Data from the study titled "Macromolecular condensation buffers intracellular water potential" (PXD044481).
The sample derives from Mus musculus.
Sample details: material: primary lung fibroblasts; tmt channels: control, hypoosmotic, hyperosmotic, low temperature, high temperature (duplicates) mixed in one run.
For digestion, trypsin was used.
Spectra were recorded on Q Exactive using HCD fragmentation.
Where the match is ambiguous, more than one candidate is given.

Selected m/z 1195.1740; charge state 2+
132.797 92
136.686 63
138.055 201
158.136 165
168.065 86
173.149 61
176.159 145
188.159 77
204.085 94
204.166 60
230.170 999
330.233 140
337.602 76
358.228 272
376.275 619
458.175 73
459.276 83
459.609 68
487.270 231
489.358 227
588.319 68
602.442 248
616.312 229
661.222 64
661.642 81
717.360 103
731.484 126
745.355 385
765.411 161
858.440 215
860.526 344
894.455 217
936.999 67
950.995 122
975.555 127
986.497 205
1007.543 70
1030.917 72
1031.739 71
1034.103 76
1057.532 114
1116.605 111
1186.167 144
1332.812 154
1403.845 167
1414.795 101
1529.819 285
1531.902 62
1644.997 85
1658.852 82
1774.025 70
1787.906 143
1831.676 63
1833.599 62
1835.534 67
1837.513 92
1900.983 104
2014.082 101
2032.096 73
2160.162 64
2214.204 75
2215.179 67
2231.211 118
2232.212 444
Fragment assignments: 230.170 (intact tag) | 376.275 (y1) | 745.355 (b4) | 860.526 (y5) | 1529.819 (b9) | 358.228 (b1) | 602.442 (y3) | 487.270 (b2) | 616.312 (b3) | 489.358 (y2) | 894.455 (b11²⁺) | 858.440 (b5) | 986.497 (b6) | 1403.845 (y8) | 765.411 (b9²⁺) | 1332.812 (y7) | 1186.167 (parent-H2O²⁺) | 1787.906 (b11) | 330.233 (a1) | 975.555 (y6) | 731.484 (y4) | 950.995 (b12²⁺) | 1057.532 (b7) | 1900.983 (b12) | 717.360 (a4) | 2014.082 (b13) | 1414.795 (b8) | 1644.997 (y10) | 459.276 (a2) | 1658.852 (b10) | 1007.543 (b13²⁺) | 1774.025 (y11) | 588.319 (a3) | 1531.902 (y9)
Top candidate: (tmt)-QEEELQAK(tmt)DEELLK(tmt) (prob. 0.99)
Molecular formula: C96[13C]12H180N21[15N]3O35 | Intensity explained: 70% | Bonds covered: 13 of 13 | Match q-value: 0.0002 | Protein match: Myosin-10 (Myh10, Q61879) | Protein positions: 850-863 | Organism: Mus musculus | Precursor neutral mass: 2388.333 Da | Order not shown by the fragments: none